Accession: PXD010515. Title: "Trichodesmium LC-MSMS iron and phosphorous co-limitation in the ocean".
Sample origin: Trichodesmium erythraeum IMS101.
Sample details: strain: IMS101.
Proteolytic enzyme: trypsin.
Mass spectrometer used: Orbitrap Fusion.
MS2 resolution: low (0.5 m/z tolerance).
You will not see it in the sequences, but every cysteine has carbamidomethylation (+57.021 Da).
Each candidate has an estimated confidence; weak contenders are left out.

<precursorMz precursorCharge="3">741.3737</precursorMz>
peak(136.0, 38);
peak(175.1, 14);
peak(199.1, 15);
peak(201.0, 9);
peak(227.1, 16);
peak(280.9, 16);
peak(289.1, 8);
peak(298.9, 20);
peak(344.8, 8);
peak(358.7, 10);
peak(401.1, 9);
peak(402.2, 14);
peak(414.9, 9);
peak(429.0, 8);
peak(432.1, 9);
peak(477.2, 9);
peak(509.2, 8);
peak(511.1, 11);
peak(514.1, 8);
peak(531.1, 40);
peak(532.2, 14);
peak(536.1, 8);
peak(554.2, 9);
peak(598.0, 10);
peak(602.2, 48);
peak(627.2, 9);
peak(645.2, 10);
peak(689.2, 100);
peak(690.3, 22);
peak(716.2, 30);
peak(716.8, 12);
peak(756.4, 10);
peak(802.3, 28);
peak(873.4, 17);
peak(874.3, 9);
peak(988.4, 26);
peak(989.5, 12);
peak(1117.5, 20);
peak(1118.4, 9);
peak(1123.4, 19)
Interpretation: LIPAGTGFNAYEDALSAEINR [near certain]
Mods: none
Molecular formula: C98H152N26O33
Monoisotopic mass: 2221.1015 Da
Bonds covered: 11 of 20
From protein: DNA-directed RNA polymerase subunit beta' (rpoC2, Q110H3)
Residues: 1272-1292
Measured neutral mass: 2221.099 Da
Stretches of unproven order: P3-Y11
Ions assigned:
175.1: y1
289.1: y2
402.2: y3
531.1: y4
602.2: y5
689.2: y6
802.3: y7
873.4: y8
988.4: y9
1117.5: y10
227.1: b2
514.1: y4-NH3
199.1: a2
136.0: imm(Y)
532.2: y4 iso1
690.3: y6 iso1
874.3: y8 iso1
989.5: y9 iso1
1118.4: y10 iso1